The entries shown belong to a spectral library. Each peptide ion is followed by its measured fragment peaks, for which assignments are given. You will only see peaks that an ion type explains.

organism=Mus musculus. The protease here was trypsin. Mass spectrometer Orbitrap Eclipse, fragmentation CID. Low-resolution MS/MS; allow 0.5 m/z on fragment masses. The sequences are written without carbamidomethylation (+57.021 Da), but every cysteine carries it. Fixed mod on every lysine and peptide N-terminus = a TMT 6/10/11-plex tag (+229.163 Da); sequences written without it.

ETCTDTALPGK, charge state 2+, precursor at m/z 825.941
[
376.3 15 <y1>
530.4 100 <y3>
643.5 15 <y4>
815.5 43 <y6>
816.8 21 <p-H2O^2>
836.4 30 <b5>
937.4 11 <b6>
1008.4 38 <b7>
1121.6 77 <b8>
1292.8 13 <y10>
]
P(correct): 0.99

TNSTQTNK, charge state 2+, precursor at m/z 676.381
[
331.3 6 <b1>
376.3 15 <y1>
490.4 10 <y2>
532.3 8 <b3>
591.4 15 <y3>
605.3 6 <a4>
633.3 11 <b4>
667.6 100 <p-H2O^2>
719.4 9 <y4>
761.4 10 <b5>
820.5 7 <y5>
907.5 8 <y6>
976.5 11 <b7>
977.5 5 <b7 13C>
1021.6 20 <y7>
]
P(correct): 0.99

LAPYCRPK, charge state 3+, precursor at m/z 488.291
[
343.3 14 <b1>
358.2 16 <y1-H2O>
376.2 29 <y1>
414.3 31 <b2>
473.4 100 <y2>
474.4 17 <y2 13C>
525.3 19 <y6^2>
561.0 34 <y7^2>
674.5 26 <b4>
]
P(correct): 0.99